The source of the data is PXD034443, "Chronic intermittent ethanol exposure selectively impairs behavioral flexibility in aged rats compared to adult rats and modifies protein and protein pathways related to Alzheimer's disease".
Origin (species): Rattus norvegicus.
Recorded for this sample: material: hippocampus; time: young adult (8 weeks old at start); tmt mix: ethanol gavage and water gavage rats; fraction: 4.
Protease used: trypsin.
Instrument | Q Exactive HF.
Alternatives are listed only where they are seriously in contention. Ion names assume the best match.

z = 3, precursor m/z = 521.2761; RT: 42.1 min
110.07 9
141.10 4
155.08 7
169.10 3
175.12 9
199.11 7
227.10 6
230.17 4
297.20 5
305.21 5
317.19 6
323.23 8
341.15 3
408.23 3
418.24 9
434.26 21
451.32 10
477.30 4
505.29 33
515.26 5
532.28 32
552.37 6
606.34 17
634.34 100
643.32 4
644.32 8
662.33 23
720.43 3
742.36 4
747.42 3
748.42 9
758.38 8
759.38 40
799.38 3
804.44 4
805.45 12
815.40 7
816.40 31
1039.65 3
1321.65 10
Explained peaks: {"int(GP)": 155.08, "y1": 175.12, "int(PE-CO)": 199.11, "int(PE)": 227.10, "tag ion": 305.21, "y3": 317.19, "int(PEN)": 341.15, "y4": 418.24, "b1": 434.26, "a2": 477.30, "b2": 505.29, "y5-NH3": 515.26, "y5": 532.28, "a3": 606.34, "b3": 634.34, "y6-H2O": 643.32, "b4": 747.42, "y7": 758.38, "b5": 804.44, "y8": 815.40}
Best hit: (+304.21)-EAELGPENTAAR
Conf.: near certain
PTMs: a TMTpro tag on the N-terminus; Calculated monoisotopic mass: 1560.8068 Da; Error: -0.2 ppm; Explained intensity: 59%; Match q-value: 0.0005; Observed mass: 1560.806 Da